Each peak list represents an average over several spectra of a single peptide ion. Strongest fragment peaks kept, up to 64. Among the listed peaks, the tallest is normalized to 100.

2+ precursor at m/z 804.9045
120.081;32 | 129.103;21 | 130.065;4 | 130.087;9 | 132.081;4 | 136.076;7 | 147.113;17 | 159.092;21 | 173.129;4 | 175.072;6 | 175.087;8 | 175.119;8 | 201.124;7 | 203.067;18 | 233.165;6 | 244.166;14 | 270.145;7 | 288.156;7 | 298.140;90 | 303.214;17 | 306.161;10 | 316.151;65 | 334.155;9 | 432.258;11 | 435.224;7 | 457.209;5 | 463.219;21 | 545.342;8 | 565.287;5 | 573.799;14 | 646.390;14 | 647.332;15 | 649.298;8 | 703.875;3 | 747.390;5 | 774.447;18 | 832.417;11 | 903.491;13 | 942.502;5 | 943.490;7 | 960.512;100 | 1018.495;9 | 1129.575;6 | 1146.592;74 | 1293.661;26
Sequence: DSLFWGEQTIERK
Match confidence: 99%
Formula: C72H109N19O23
Cleavages seen: 12 of 12
From protein: Uncharacterized protein YccJ (yccJ, P0AB14)
Protein positions: 61-73
Organism: Escherichia coli
Matched peaks:
120.081;32 imm F | 129.103;21 y1-H2O+ | 130.065;4 none | 130.087;9 y1-NH3+ | 132.081;4 none | 136.076;7 none | 147.113;17 y1+ | 159.092;21 imm W | 173.129;4 internal SL-CO | 175.072;6 a2+ | 175.087;8 none | 175.119;8 none | 201.124;7 internal SL | 203.067;18 b2+ | 233.165;6 none | 244.166;14 none | 270.145;7 none | 288.156;7 a3+ | 298.140;90 b3-H2O+ | 303.214;17 y2+ | 306.161;10 internal FW-CO | 316.151;65 b3+ | 334.155;9 internal FW | 432.258;11 y3+ | 435.224;7 a4+ | 457.209;5 none | 463.219;21 b4+ | 545.342;8 y4+ | 565.287;5 y9-NH3++ | 573.799;14 y9++ | 646.390;14 y5+ | 647.332;15 y10++ | 649.298;8 b5+ | 703.875;3 y11++ | 747.390;5 y12++ | 774.447;18 y6+ | 832.417;11 none | 903.491;13 y7+ | 942.502;5 y8-H2O+ | 943.490;7 y8-NH3+ | 960.512;100 y8+ | 1018.495;9 none | 1129.575;6 y9-NH3+ | 1146.592;74 y9+ | 1293.661;26 y10+

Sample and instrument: The sample under study is from Escherichia coli. MS/MS fragmentation: HCD.